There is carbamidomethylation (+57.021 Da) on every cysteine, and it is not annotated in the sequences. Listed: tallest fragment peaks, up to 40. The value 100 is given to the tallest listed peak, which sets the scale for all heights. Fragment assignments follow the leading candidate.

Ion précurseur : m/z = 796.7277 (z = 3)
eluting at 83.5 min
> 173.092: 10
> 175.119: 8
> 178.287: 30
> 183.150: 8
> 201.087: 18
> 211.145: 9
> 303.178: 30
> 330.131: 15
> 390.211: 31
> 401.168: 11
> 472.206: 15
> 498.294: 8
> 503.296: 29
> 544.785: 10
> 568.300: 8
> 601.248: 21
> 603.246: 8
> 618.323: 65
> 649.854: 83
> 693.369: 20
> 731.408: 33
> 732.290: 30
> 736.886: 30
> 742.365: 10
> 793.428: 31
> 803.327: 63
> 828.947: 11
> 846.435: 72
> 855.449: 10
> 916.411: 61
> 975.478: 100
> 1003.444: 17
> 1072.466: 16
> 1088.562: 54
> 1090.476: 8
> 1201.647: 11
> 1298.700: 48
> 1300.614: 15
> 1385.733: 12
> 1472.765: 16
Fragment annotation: {"173.092": "a2", "175.119": "y1", "183.150": "internal PL-28", "201.087": "b2", "211.145": "internal PL", "303.178": "y3", "330.131": "b3", "390.211": "y4", "401.168": "b4", "472.206": "b5", "503.296": "y5", "544.785": "y10^2+", "568.300": "internal PLLED", "601.248": "b6", "618.323": "y6", "649.854": "y12^2+", "693.369": "y13^2+", "731.408": "y7", "732.290": "b7", "736.886": "y14^2+", "793.428": "y15^2+", "803.327": "b8", "828.947": "y16^2+", "846.435": "y8", "916.411": "b9", "975.478": "y9", "1003.444": "b10", "1072.466": "b11-18", "1088.562": "y10", "1090.476": "b11", "1201.647": "y11", "1298.700": "y12", "1300.614": "b13", "1385.733": "y13", "1472.765": "y14"}
Call: AEEAAEMAISSPLLEDIDLSGAR, probability 99%
Mods: none
Elemental formula: C100H166N26O39S
Calculated mass: 2387.1526 Da
Error: +3.6 ppm
Cleavages seen: 20 of 22
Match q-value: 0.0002
Precursor neutral mass: 2387.161 Da

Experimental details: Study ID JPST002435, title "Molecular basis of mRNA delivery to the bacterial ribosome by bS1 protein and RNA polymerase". Organism(s): Escherichia coli. Sample details: fraction: peptide SEC fraction 7. Proteins were digested with trypsin. The instrument was Orbitrap Fusion Lumos, and the fragmentation method was HCD.